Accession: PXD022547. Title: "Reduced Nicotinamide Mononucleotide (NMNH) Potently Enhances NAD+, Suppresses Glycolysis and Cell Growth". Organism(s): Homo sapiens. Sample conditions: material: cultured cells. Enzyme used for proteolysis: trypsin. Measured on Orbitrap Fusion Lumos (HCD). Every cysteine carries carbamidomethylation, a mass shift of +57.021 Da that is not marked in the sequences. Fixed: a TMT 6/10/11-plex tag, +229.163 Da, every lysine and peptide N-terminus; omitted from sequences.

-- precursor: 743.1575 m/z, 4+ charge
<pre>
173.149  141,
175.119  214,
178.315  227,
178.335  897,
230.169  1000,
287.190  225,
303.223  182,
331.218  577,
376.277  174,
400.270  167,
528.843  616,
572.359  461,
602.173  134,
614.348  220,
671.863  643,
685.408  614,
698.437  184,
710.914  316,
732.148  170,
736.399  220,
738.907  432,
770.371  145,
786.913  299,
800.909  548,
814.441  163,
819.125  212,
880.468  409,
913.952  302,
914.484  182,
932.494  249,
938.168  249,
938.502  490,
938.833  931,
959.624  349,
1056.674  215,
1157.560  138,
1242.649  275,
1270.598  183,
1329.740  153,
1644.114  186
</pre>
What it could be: {"TPSPKEEDEEPESPPEKK": "99%"}
Mods: only the fixed ones
Elemental formula: C119[13C]16H217N25[15N]4O44
Calculated monoisotopic mass: 2968.6052 Da
Precursor mass error: -1.5 ppm
Matched intensity: 54%
Backbone bonds with an ion: 9 of 17
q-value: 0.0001
Residues whose order the peaks leave open: P2-E7, P11-E12, P15-K17
Peak assignments:
<pre>
173.149  141 (?),
175.119  214 (?),
178.315  227 (?),
178.335  897 (?),
230.169  1000 (intact tag),
287.190  225 (?),
303.223  182 (a1),
331.218  577 (b1),
376.277  174 (y1),
400.270  167 (a2),
528.843  616 (y5^2),
572.359  461 (y6^2),
602.173  134 (?),
614.348  220 (b7^2),
671.863  643 (b8^2),
685.408  614 (y8^2),
698.437  184 (?),
710.914  316 (?),
732.148  170 (?),
736.399  220 (b9^2),
738.907  432 (precursor-NH3^4),
770.371  145 (?),
786.913  299 (?),
800.909  548 (b10^2),
814.441  163 (y10^2),
819.125  212 (?),
880.468  409 (y17^3),
913.952  302 (b12^2),
914.484  182 (?),
932.494  249 (?),
938.168  249 (?),
938.502  490 (?),
938.833  931 (?),
959.624  349 (y4),
1056.674  215 (y5),
1157.560  138 (?),
1242.649  275 (?),
1270.598  183 (?),
1329.740  153 (?),
1644.114  186 (?)
</pre>